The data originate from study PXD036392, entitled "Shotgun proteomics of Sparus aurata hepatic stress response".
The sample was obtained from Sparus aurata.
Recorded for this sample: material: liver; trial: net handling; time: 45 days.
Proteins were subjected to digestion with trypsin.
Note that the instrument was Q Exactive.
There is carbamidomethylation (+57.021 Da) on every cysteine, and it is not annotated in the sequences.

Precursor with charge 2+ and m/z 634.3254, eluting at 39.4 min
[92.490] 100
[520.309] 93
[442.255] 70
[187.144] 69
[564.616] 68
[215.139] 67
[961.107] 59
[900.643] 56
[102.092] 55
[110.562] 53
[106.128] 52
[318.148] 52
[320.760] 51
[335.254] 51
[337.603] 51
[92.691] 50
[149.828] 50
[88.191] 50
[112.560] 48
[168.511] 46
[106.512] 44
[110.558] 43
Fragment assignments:
- 520.309: y4
- 215.139: b2
- 187.144: a2
Suggested sequence: ITSESTEPYIK
How sure: weak